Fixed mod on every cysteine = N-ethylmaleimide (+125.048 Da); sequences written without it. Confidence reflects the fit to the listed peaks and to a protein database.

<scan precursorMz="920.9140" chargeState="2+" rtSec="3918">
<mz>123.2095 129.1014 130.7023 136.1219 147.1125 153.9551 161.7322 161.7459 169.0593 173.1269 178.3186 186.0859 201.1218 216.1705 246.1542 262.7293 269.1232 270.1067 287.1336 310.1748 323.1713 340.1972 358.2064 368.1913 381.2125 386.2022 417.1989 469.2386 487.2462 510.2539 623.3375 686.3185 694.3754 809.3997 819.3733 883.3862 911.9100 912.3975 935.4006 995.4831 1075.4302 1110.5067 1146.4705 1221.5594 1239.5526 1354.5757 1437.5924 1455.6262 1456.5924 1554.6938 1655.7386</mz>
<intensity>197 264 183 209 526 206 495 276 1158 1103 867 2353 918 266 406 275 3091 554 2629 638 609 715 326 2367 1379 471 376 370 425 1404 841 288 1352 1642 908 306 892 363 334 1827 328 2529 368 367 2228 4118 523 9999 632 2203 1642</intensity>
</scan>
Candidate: GQTVTDEDWDALEAYK - very high
Formula: C80H117N19O31
Error: -1.5 ppm
Bond coverage: 14 of 15
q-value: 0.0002
What each peak is: y1-H2O 129.1014, y1 147.1125, b2-NH3 169.0593, int TV-CO 173.1269, b2 186.0859, int TV 201.1218, b3-H2O 269.1232, b3-NH3 270.1067, b3 287.1336, y2 310.1748, a4 358.2064, b4-H2O 368.1913, y3 381.2125, b4 386.2022, int TVTD 417.1989, b5-H2O 469.2386, b5 487.2462, y4 510.2539, y5 623.3375, y6 694.3754, y7 809.3997, y14-H2O++ 819.3733, prec-H2O++ 911.9100, prec-NH3++ 912.3975, y8 995.4831, y9 1110.5067, y10 1239.5526, y11 1354.5757, y12 1455.6262, y13 1554.6938, y14 1655.7386

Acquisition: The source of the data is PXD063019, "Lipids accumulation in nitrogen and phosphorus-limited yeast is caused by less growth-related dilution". The study's record names Yarrowia lipolytica and Rhodotorula toruloides. Experimental condition: strain: IFO0880; material: cells; method: label-free data-dependent acquisition, Orbitrap Fusion Lumos. Cleaved with trypsin. The fragments were produced by HCD.